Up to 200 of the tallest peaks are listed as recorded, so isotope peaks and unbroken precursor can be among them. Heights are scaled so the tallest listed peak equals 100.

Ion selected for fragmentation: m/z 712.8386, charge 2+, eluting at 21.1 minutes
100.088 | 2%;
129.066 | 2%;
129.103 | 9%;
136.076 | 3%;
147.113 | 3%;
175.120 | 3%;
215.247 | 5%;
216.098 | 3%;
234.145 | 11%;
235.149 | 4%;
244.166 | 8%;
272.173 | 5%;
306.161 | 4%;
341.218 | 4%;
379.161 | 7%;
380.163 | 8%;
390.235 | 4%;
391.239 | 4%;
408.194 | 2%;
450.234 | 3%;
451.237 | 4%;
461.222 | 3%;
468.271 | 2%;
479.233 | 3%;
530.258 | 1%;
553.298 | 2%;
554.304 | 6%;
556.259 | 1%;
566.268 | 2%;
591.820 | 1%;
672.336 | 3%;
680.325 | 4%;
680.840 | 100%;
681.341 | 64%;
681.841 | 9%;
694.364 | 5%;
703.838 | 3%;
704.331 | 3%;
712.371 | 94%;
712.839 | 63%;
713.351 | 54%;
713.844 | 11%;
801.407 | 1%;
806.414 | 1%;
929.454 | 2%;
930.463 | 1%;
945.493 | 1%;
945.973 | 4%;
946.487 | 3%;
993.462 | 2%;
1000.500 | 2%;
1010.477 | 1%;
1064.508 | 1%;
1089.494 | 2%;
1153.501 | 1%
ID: GASQAGM(ox)TGYGRPR
Probability correct: 0.90
Modifications: oxidation on M7; Molecular formula: C57H93N21O20S; Mass error: +0.0 ppm; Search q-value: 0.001
Matched peaks: 129.066 (b2) | 136.076 (immonium Y) | 175.120 (y1) | 216.098 (b3) | 272.173 (y2) | 468.271 (y4-NH3) | 680.840 (p-CH4SO 2+) | 681.341 (p-CH4SO 2+ 13C) | 681.841 (p-CH4SO 2+ 13C2) | 703.838 (p-H2O 2+) | 704.331 (p-NH3 2+) | 712.839 (p 2+) | 806.414 (y7) | 946.487 (y9-CH4SO) | 993.462 (y9-NH3) | 1010.477 (y9) | 1064.508 (y10-NH3) | 1153.501 (b12)

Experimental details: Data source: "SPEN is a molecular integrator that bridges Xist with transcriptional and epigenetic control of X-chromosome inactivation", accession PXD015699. The biological material was derived from Mus musculus. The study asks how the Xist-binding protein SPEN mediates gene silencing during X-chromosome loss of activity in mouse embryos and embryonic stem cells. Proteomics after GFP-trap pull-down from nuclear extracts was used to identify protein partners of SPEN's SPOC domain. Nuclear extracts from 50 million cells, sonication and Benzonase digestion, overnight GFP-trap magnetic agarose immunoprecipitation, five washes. Sample details: material: nuclear extract; extract: GFP-trap immunoprecipitate. Proteolysis: trypsin. MS instrument: Q Exactive HF-X | fragmentation: HCD.